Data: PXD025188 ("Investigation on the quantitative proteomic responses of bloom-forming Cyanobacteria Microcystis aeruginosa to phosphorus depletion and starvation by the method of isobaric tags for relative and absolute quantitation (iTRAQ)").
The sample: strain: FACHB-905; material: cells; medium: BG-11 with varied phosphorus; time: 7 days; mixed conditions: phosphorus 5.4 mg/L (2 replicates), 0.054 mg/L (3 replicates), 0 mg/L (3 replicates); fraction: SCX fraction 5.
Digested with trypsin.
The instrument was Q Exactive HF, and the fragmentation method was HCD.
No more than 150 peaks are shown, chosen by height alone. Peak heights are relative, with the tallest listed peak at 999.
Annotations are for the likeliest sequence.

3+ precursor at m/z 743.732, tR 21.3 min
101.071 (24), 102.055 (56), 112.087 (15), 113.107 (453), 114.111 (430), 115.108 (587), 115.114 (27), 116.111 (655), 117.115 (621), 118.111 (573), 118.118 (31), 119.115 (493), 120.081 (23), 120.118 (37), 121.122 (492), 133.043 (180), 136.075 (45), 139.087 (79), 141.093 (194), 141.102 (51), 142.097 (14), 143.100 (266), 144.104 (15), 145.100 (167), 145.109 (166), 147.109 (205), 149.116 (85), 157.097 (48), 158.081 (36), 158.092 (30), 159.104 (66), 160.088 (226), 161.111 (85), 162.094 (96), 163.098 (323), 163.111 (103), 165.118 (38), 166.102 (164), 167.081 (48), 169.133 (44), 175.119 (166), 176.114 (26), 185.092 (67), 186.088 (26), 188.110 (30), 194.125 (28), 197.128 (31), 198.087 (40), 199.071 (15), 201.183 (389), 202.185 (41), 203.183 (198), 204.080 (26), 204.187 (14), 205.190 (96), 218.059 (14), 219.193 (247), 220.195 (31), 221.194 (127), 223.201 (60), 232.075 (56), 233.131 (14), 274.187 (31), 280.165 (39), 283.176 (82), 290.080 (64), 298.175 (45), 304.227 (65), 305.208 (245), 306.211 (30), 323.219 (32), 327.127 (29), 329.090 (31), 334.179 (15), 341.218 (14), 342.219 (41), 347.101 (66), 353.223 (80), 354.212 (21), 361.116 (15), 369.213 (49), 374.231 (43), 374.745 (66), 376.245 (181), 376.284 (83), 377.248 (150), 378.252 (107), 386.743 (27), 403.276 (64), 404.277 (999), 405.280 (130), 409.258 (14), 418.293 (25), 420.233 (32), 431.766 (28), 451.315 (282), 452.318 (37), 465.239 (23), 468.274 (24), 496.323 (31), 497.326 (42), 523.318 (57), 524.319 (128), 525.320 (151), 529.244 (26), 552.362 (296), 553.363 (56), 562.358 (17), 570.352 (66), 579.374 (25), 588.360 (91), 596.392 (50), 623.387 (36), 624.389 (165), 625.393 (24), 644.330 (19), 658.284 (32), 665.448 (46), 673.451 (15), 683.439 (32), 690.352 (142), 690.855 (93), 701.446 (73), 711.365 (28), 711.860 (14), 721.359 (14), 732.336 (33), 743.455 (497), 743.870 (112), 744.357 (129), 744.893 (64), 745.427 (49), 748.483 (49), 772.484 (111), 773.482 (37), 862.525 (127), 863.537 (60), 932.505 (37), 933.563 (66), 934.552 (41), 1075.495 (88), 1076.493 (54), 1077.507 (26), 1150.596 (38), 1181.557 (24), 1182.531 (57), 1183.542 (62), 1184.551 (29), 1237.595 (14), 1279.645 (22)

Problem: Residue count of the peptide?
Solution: It has 15 residues.

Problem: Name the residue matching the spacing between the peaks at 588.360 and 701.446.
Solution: The peaks are 113.086 apart, matching leucine or isoleucine (L/I) with residue mass 113.084.

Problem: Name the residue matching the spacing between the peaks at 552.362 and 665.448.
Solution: Peak-to-peak difference 113.086; matches leucine or isoleucine (L/I), residue mass 113.084.

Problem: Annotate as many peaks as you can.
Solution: b1 404.277; tag reporter 116.111; tag reporter 117.115; tag reporter 115.108; tag reporter 118.111; tag reporter 119.115; tag reporter 121.122; tag reporter 113.107; tag reporter 114.111; y2 552.362; y1 451.315; intact tag 305.208; immonium C(cam) 133.043; b1 iso1 405.280; y5-18 862.525; b5 772.484; b3 588.360; a1 376.284; b4 701.446; internal-C[Carbamidomethyl]EG 347.101; b3-18 570.352; y4-18(2+) 374.745; y6-18 933.563; y2 iso1 553.363; immonium E 102.055; y4-18 748.483; internal-PSIA 369.213; y3 665.448; internal-PSI 298.175; y6-17 934.552; internal-PSI-18 280.165; y8-18 1150.596; tag reporter 120.118; y1 iso1 452.318; b6 932.505; b5 iso1 773.482; internal-PSIAC[Carbamidomethyl]E 658.284; b4-18 683.439; tag reporter 118.118; internal-C[Carbamidomethyl]EG-18 329.090; intact tag iso1 306.211; y5-18(2+) 431.766; tag reporter 115.114; internal-PSIAC[Carbamidomethyl] 529.244; y9-18 1279.645; internal-AC[Carbamidomethyl]E 361.116; a4 673.451

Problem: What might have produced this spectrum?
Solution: [iTRAQ8plex]-VPSIAC[Carbamidomethyl]EGC[Carbamidomethyl]ANTITK[iTRAQ8plex]
Probability: 99%

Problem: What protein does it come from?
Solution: HMA domain-containing protein (MAE_18090, B0JWF1), residues 7 to 21.

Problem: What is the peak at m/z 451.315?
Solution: At m/z 451.315: y1, corresponding to the last residue (K), charge 1+.

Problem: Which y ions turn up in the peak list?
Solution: y1, y2 and y3.

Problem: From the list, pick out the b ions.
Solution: b1, b3, b4, b5 and b6.